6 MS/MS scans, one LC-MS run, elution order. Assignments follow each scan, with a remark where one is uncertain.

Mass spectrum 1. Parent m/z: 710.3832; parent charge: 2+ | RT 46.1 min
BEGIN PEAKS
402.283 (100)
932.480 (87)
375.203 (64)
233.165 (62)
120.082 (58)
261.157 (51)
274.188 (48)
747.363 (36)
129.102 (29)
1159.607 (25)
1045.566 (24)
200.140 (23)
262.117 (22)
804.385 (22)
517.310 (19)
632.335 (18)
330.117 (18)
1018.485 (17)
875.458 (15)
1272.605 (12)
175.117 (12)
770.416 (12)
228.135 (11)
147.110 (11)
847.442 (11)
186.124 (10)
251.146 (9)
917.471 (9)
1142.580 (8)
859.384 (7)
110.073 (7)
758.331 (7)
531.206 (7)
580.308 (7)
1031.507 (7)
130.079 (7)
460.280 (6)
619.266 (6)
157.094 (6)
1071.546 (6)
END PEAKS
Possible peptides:
1) LFNLGKDDDVRK [0.99]
Marked peaks: [(402.28, "y(3)+"), (932.48, "y(8)+"), (375.20, "b(3)+"), (233.17, "a(2)+"), (120.08, "immonium F"), (261.16, "b(2)+"), (747.36, "y(6)+"), (129.10, "y(1)-H2O+"), (1159.61, "y(10)+"), (1045.57, "y(9)+"), (200.14, "internal NL-CO"), (262.12, "internal FN"), (517.31, "y(4)+"), (632.34, "y(5)+"), (1018.49, "b(9)+"), (875.46, "y(7)+"), (770.42, "b(7)-H2O+"), (228.14, "internal NL"), (186.12, "internal GK"), (1142.58, "y(10)-NH3+"), (580.31, "y(10)++")]

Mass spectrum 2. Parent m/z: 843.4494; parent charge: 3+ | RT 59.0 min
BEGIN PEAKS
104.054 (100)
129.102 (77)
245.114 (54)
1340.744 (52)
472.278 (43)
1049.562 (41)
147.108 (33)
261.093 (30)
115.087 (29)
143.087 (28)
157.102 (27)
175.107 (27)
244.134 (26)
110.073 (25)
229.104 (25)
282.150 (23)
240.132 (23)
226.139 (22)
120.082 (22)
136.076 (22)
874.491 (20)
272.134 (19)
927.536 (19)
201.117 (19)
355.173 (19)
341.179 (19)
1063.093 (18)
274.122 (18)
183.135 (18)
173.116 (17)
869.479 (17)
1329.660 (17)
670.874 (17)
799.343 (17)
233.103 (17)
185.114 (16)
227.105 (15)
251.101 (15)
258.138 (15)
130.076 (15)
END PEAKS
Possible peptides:
1) AAM[Oxidation]DNGVLTVTVPKEEEKKPEVK [0.60]
Marked peaks: [(104.05, "immonium M"), (129.10, "y(1)-H2O+"), (1340.74, "y(11)+"), (472.28, "y(4)+"), (115.09, "a(2)+"), (927.54, "y(16)++"), (670.87, "y(11)++")]

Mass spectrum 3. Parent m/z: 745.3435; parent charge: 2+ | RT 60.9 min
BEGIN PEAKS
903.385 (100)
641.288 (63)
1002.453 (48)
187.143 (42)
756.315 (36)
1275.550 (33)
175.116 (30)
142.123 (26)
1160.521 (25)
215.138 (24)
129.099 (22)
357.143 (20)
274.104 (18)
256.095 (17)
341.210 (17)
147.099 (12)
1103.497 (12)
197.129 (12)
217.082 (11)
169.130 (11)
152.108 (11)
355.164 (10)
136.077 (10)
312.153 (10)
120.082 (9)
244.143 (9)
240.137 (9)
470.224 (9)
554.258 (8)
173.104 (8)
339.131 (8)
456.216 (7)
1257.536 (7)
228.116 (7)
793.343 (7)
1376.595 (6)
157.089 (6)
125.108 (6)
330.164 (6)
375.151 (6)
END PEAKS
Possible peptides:
1) LTDGTVFDSSYER [0.99]
Marked peaks: [(903.39, "y(7)+"), (641.29, "y(5)+"), (1002.45, "y(8)+"), (187.14, "a(2)+"), (756.32, "y(6)+"), (1275.55, "y(11)+"), (1160.52, "y(10)+"), (215.14, "b(2)+"), (274.10, "internal TDG"), (1103.50, "y(9)+"), (197.13, "b(2)-H2O+"), (217.08, "internal TD"), (136.08, "immonium Y"), (312.15, "b(3)-H2O+"), (120.08, "immonium F"), (470.22, "b(5)-H2O+"), (554.26, "y(4)+"), (1257.54, "y(11)-H2O+"), (1376.60, "y(12)+"), (330.16, "b(3)+"), (375.15, "internal TDGT")]

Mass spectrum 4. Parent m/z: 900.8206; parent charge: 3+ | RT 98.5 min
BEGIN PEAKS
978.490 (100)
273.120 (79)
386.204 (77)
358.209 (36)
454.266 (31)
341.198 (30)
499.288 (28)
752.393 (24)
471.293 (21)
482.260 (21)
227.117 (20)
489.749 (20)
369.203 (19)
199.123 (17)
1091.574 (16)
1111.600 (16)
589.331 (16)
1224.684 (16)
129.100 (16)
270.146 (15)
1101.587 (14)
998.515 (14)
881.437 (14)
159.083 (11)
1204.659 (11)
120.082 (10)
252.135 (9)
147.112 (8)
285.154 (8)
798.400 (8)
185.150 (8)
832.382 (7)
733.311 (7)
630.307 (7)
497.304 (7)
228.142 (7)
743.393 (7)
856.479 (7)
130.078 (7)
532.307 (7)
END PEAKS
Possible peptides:
1) TGNLIPTAVKEGDTVLLPEYGGTQVK [0.90]
Marked peaks: [(978.49, "y(9)+"), (273.12, "b(3)+"), (386.20, "b(4)+"), (358.21, "a(4)+"), (499.29, "b(5)+"), (752.39, "y(7)+"), (471.29, "a(5)+"), (482.26, "b(5)-NH3+"), (489.75, "y(9)++"), (1091.57, "y(10)+"), (589.33, "y(6)+"), (270.15, "internal PTA"), (1101.59, "y(21)++"), (881.44, "y(8)+"), (1204.66, "y(11)+"), (252.14, "internal PTA-H2O"), (147.11, "y(1)+"), (285.15, "internal GNL"), (532.31, "y(5)+")]

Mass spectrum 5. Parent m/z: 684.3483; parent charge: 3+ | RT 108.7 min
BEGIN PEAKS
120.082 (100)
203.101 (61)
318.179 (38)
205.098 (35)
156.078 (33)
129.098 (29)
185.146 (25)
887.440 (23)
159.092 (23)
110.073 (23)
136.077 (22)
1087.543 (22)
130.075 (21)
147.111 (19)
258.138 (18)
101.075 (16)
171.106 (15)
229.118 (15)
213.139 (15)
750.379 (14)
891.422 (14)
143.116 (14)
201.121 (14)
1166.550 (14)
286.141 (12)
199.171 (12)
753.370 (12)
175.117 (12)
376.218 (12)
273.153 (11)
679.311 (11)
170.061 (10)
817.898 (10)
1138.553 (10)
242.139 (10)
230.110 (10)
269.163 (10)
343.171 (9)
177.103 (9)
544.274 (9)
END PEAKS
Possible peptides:
1) FGIVEGLM[Oxidation]TTVHAMTATQK [0.99]
Marked peaks: [(120.08, "immonium F"), (203.10, "internal TT"), (318.18, "b(3)+"), (205.10, "b(2)+"), (887.44, "y(8)+"), (110.07, "immonium H"), (1087.54, "y(10)+"), (147.11, "y(1)+"), (229.12, "internal VE"), (750.38, "y(7)+"), (201.12, "internal TV"), (753.37, "y(14)++"), (376.22, "y(3)+"), (817.90, "y(15)++"), (230.11, "internal TQ"), (177.10, "a(2)+"), (544.27, "y(10)++")]

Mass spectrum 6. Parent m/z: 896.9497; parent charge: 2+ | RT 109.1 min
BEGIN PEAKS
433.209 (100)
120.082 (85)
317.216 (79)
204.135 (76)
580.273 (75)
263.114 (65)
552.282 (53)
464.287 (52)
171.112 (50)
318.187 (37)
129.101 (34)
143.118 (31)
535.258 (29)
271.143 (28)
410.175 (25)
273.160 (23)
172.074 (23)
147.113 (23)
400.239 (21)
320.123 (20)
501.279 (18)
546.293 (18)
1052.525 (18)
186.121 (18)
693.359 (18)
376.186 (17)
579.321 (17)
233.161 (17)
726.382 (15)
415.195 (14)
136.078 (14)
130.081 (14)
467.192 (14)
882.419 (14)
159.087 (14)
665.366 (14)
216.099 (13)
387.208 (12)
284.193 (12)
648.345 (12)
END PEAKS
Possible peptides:
1) NGVEEVLGLGALSDYEK [0.90]
Marked peaks: [(433.21, "y(8)-NH3++"), (129.10, "y(1)-H2O+"), (271.14, "b(3)+"), (172.07, "b(2)+"), (147.11, "y(1)+"), (1052.53, "y(10)+"), (136.08, "immonium Y"), (882.42, "y(8)+")]

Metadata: Sample from Solanum tuberosum. Recorded for this sample: material: tuber tissue. Digestion of the proteins employed trypsin. Spectra from Q Exactive.